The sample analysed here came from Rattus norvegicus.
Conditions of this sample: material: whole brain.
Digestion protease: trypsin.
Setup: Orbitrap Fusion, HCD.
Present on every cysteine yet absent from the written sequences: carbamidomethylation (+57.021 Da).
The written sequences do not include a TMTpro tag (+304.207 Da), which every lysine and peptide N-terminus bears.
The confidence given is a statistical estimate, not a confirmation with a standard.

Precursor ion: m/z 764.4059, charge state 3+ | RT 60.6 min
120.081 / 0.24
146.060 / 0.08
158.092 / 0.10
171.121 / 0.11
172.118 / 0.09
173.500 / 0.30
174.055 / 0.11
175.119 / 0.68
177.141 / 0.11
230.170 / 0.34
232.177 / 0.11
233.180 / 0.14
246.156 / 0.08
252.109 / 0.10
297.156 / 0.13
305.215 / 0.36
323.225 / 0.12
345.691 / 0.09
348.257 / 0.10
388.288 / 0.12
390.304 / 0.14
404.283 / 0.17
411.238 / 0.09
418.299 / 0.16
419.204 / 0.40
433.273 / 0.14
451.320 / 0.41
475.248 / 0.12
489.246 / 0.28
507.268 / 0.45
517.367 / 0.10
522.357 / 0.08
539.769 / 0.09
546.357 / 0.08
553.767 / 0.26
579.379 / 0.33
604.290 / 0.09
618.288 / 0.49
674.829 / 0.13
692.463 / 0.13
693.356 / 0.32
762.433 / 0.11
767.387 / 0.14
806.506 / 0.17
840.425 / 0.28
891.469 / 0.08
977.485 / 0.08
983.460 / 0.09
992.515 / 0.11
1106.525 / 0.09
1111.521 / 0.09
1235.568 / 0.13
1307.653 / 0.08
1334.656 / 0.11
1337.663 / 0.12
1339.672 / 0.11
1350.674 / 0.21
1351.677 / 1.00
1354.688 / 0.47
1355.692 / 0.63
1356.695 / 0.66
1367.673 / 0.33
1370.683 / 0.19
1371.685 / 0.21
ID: AGMEFHEELHNLGAK, probability 99%
Modified residues: only the fixed ones; Calculated mass: 2290.2025 Da; Error: -2.9 ppm; Explained intensity: 30%; Protein match: Inactive phospholipase C-like protein 1 (Plcl1, Q62688); Protein positions: 999-1013; Species: Rattus norvegicus
Peak labels:
120.08 → imm F
305.22 → cleaved tag
348.26 → a(1)
433.27 → b(2)
451.32 → y(1)
489.25 → b(6)(2+)
522.36 → y(2)
553.77 → b(7)(2+)
579.38 → y(3)
618.29 → b(8)(2+)
674.83 → b(9)(2+)
692.46 → y(4)
693.36 → b(4)
806.51 → y(5)
840.43 → b(5)
977.49 → b(6)
1106.53 → b(7)
1235.57 → b(8)